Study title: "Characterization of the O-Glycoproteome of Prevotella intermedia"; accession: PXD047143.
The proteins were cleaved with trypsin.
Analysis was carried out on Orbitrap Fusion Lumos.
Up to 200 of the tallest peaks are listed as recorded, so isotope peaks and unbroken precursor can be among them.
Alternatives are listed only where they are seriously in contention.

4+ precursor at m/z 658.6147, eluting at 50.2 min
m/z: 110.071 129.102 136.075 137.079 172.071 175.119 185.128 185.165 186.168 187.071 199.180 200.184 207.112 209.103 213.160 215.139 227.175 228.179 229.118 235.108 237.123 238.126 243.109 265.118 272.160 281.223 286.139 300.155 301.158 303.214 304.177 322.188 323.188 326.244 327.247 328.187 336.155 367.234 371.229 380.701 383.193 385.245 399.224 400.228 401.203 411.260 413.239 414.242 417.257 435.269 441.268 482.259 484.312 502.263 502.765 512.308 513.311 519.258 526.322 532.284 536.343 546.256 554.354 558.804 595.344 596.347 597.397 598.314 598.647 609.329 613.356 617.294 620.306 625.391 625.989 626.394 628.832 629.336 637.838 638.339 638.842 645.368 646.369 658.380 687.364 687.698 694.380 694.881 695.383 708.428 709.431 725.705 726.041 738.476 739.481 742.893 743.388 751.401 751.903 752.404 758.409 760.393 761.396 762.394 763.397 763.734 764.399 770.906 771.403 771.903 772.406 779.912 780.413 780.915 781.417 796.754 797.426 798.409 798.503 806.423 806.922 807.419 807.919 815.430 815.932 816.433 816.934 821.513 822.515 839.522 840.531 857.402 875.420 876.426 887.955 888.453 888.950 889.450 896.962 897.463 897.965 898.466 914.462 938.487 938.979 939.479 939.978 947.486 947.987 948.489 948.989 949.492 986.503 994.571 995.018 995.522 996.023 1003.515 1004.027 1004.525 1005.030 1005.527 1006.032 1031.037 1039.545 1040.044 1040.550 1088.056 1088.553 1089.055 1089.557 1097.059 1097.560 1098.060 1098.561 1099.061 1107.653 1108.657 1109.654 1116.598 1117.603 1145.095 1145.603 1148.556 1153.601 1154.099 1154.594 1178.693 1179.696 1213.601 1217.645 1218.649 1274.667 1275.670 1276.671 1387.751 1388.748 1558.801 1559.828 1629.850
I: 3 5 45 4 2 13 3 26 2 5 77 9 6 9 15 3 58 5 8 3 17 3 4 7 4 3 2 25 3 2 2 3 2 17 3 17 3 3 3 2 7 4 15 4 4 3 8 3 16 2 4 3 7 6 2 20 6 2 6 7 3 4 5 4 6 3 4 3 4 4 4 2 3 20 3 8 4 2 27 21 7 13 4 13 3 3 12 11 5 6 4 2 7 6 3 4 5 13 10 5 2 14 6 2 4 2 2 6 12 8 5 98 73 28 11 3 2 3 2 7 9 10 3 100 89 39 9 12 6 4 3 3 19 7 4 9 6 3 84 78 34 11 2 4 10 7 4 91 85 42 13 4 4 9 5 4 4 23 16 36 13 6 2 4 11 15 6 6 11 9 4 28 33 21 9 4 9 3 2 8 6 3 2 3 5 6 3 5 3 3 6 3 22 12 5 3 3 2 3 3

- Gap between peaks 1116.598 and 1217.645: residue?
  The peaks are 101.047 apart, matching threonine (T) with residue mass 101.048.

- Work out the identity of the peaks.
  136.08 (imm Y) | 137.08 (imm Y 13C) | 172.07 (internal GN) | 175.12 (y1) | 185.13 (internal AL) | 185.17 (internal IV-28) | 186.17 (internal IV-28 13C) | 187.07 (internal DA) | 199.18 (a2) | 200.18 (a2 13C) | 207.11 (internal YA-28) | 213.16 (internal IV) | 215.14 (internal LT) | 227.18 (b2) | 228.18 (b2 13C) | 229.12 (internal LD) | 235.11 (internal YA) | 237.12 (internal TY-28) | 238.13 (internal TY-28 13C) | 243.11 (internal AGN) | 265.12 (internal TY) | 272.16 (internal LGT) | 300.16 (internal LDA) | 301.16 (internal LDA 13C) | 303.21 (y2) | 326.24 (b3) | 327.25 (b3 13C) | 328.19 (internal VLD) | 336.16 (internal TYA) | 380.70 (y6(2+)) | 385.25 (internal LGTI) | 399.22 (internal VLDA) | 400.23 (internal VLDA 13C) | 401.20 (internal DALT) | 413.24 (internal LDAL) | 414.24 (internal LDAL 13C) | 417.26 (y3) | 441.27 (internal IVLD) | 502.26 (y8(2+)) | 502.77 (y8(2+) 13C) | 532.28 (y4) | 536.34 (b5-18) | 554.35 (b5) | 558.80 (y9(2+)) | 597.40 (a6) | 598.31 (y16(3+)) | 598.65 (y16(3+) 13C) | 609.33 (y10(2+)) | 625.39 (b6) | 626.39 (b6 13C) | 628.83 (y11-18(2+)) | 629.34 (y11-18(2+) 13C) | 637.84 (y11(2+)) | 638.34 (y11(2+) 13C) | 638.84 (y11(2+) 13C2) | 645.37 (y5) | 646.37 (y5 13C) | 694.38 (y12(2+)) | 694.88 (y12(2+) 13C) | 695.38 (y12(2+) 13C2) | 738.48 (b7) | 739.48 (b7 13C) | 742.89 (y13-17(2+)) | 743.39 (y13-17(2+) 13C) | 751.40 (y13(2+)) | 751.90 (y13(2+) 13C) | 752.40 (y13(2+) 13C2) | 760.39 (y6) | 761.40 (y6 13C) | 762.39 (y6 13C2) | 770.91 (y14-18(2+)) | 771.40 (y14-17(2+)) | 771.90 (y14-17(2+) 13C) | 772.41 (y14-17(2+) 13C2) | 779.91 (y14(2+)) | 780.41 (y14(2+) 13C) | 780.92 (y14(2+) 13C2) | 781.42 (y14(2+) 13C3) | 806.42 (y15-18(2+)) | 806.92 (y15-17(2+)) | 807.42 (y15-17(2+) 13C) | 807.92 (y15-17(2+) 13C2) | 815.43 (y15(2+)) | 815.93 (y15(2+) 13C) | 816.43 (y15(2+) 13C2) | 816.93 (y15(2+) 13C3) | 821.51 (b8-18) | 822.52 (b8-18 13C) | 839.52 (b8) | 840.53 (b8 13C) | 857.40 (y7-18) | 875.42 (y7) | 876.43 (y7 13C) | 887.96 (y16-18(2+)) | 888.45 (y16-17(2+)) | 888.95 (y16-17(2+) 13C) | 889.45 (y16-17(2+) 13C2) | 896.96 (y16(2+)) | 897.46 (y16(2+) 13C) | 897.97 (y16(2+) 13C2) | 898.47 (y16(2+) 13C3) | 938.49 (y17-18(2+)) | 938.98 (y17-17(2+)) | 939.48 (y17-17(2+) 13C) | 939.98 (y17-17(2+) 13C2) | 947.49 (y17(2+)) | 947.99 (y17(2+) 13C) | 948.49 (y17(2+) 13C2) | 948.99 (y17(2+) 13C3) | 995.02 (y18-18(2+)) | 995.52 (y18-18(2+) 13C) | 996.02 (y18-18(2+) 13C2) | 1003.52 (y8) | 1031.04 (y19-17(2+)) | 1039.55 (y19(2+)) | 1040.04 (y19(2+) 13C) | 1040.55 (y19(2+) 13C2) | 1088.06 (y20-18(2+)) | 1088.55 (y20-17(2+)) | 1089.06 (y20-17(2+) 13C) | 1089.56 (y20-17(2+) 13C2) | 1097.06 (y20(2+)) | 1097.56 (y20(2+) 13C) | 1098.06 (y20(2+) 13C2) | 1098.56 (y20(2+) 13C3) | 1116.60 (y9) | 1117.60 (y9 13C) | 1145.10 (y21-17(2+)) | 1145.60 (y21-17(2+) 13C) | 1153.60 (y21(2+)) | 1154.10 (y21(2+) 13C) | 1154.59 (y21(2+) 13C2) | 1217.65 (y10) | 1218.65 (y10 13C) | 1274.67 (y11) | 1275.67 (y11 13C) | 1276.67 (y11 13C2) | 1387.75 (y12) | 1388.75 (y12 13C) | 1629.85 (y15)

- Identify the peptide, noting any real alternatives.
  IIVLDALTYAGNLGTIKDDIDNKR
Estimated confidence: near certain
Could also be: none in contention

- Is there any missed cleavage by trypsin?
  2 left uncut: after K17 and K23.